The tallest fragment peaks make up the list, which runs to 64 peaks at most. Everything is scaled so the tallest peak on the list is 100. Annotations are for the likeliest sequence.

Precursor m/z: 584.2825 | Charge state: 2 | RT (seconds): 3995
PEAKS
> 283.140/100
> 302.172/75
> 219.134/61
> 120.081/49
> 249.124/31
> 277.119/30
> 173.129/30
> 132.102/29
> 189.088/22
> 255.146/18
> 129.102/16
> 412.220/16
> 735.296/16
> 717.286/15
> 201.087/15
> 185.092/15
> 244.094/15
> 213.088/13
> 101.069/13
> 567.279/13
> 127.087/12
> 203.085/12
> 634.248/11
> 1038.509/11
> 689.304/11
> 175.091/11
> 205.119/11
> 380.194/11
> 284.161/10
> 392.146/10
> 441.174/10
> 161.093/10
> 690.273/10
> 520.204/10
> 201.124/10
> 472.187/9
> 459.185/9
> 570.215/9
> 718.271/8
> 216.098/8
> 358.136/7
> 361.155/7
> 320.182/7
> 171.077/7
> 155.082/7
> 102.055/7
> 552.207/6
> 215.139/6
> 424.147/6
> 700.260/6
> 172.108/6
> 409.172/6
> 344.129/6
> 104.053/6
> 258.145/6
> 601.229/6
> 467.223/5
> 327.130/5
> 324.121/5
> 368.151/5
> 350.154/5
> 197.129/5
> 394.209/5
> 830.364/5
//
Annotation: 102.055: imm E, 120.081: imm F, 132.102: y1, 201.124: y2-H2O, 219.134: y2, 249.124: a2, 277.119: b2, 302.172: y3-H2O, 320.182: y3, 358.136: int. DQN, 392.146: b3, 459.185: int. DQNT, 520.204: b4, 634.248: b5, 717.286: b6-H2O, 718.271: b6-NH3, 735.296: b6, 830.364: b7-H2O
Call: FEDQNTLTSI
Probability correct: 99%
Modifications: none; Explained intensity: 42%; Neutral mass: 1166.550 Da; Residues the ladder does not order: F1-E2

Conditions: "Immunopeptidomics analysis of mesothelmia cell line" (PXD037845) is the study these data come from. Organism(s): Homo sapiens. The experiment did not involve protease digestion of the sample. The instrument was Orbitrap Fusion.